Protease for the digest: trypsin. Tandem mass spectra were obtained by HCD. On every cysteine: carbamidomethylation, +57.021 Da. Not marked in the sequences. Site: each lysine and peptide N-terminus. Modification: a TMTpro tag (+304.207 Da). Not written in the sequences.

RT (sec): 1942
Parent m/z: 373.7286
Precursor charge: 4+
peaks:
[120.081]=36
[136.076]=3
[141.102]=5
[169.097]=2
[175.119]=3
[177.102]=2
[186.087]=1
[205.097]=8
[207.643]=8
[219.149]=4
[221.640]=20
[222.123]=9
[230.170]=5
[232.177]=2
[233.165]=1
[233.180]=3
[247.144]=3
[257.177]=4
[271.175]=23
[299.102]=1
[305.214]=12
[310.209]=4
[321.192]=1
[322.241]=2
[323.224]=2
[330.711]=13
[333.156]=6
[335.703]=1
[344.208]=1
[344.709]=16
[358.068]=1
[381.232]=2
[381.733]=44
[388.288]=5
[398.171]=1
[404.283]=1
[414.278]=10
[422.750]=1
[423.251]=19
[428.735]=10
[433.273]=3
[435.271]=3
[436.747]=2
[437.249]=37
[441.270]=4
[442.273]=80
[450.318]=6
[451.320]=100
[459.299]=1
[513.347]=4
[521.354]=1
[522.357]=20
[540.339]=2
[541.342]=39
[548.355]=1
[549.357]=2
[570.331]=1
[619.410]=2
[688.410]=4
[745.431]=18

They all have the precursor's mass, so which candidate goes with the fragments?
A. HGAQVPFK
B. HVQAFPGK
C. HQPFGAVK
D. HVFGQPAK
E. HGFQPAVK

HVFGQPAK, candidate D. The b and y ions that match come to 4 for A, 5 for B, 4 for C, 12 for D and 3 for E.

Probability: 99%
Assigned peaks:
* 451.320 = y1
* 522.357 = y2
* 619.410 = y3
* 310.209 = y3(2+)
* 442.273 = b1
* 221.640 = b1(2+)
* 541.342 = b2
* 271.175 = b2(2+)
* 688.410 = b3
* 344.709 = b3(2+)
* 745.431 = b4
* 437.249 = b5(2+)
* 335.703 = b3-H2O(2+)
* 428.735 = b5-NH3(2+)
* 414.278 = a1
* 513.347 = a2
* 141.102 = internal PA-CO
* 169.097 = internal PA
* 177.102 = internal FG-CO
* 186.087 = internal GQ
* 205.097 = internal FG
* 219.149 = internal VF-CO
* 247.144 = internal VF
* 333.156 = internal FGQ
* 120.081 = imm F
* 305.214 = cleaved tag